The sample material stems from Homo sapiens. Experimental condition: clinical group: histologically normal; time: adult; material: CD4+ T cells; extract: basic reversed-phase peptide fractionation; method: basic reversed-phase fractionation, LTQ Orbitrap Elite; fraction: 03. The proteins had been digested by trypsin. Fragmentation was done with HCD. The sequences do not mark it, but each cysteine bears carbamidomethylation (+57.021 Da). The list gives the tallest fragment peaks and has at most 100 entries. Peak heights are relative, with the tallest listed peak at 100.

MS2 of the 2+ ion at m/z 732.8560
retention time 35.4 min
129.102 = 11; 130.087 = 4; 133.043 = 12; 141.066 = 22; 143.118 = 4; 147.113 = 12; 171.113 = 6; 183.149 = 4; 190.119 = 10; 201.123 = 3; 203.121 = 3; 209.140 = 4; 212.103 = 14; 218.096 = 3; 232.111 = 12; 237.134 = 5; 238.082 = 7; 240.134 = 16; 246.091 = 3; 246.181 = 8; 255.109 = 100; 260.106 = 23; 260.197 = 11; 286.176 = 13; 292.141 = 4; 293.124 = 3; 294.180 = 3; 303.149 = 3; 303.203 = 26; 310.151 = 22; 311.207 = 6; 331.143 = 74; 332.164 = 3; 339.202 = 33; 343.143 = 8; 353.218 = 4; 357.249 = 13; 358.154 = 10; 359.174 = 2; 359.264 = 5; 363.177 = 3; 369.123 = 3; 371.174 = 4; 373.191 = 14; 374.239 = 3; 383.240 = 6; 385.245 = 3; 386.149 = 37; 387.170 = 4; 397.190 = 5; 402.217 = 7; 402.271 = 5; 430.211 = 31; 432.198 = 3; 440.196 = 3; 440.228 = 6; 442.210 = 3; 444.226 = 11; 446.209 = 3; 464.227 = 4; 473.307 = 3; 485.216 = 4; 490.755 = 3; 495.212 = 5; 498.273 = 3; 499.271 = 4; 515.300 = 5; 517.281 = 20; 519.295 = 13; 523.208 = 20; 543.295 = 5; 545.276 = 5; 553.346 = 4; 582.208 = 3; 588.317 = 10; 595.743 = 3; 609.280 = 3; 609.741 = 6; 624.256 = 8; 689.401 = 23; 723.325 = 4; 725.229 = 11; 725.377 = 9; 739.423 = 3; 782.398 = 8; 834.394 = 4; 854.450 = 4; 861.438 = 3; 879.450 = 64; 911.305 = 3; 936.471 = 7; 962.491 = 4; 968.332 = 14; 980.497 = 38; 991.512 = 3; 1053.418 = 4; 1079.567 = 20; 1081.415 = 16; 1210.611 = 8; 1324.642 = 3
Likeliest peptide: (carb)-PNMVTPGHACPIK
Conf.: very strong, 99%
Could also be: nothing close
PTMs: carbamylation on the N-terminus
Molecular formula: C62H101N19O18S2
Precursor mass error: -2.7 ppm
Intensity explained: 45%
Cleavages seen: 12 of 12
From protein: Fructose-bisphosphate aldolase C (ALDOC, P09972)
Location: 231-243
Species: Homo sapiens
Measured neutral mass: 1463.697 Da
Peak identities: y(1) 147.11; y(2) 260.20; y(3) 357.25; y(4) 517.28; y(5) 588.32; y(6) 725.38; y(7) 782.40; y(8) 879.45; y(8) 2+ 440.23; y(9) 980.50; y(9) 2+ 490.76; y(10) 1079.57; y(11) 1210.61; y(12) 1324.64; b(1) 141.07; b(2) 255.11; b(3) 386.15; b(4) 485.22; y(1)-H2O 129.10; y(1)-NH3 130.09; y(4)-H2O 499.27; y(9)-H2O 962.49; b(2)-NH3 238.08; b(3)-NH3 369.12; a(3) 358.15; internal-PGH 292.14; internal-MVT 332.16; internal-PGHA 363.18; internal-CPI 371.17; internal-ACPI 442.21; internal-NMVT 446.21; internal-PGHAC 523.21; imm(C(cam)) 133.04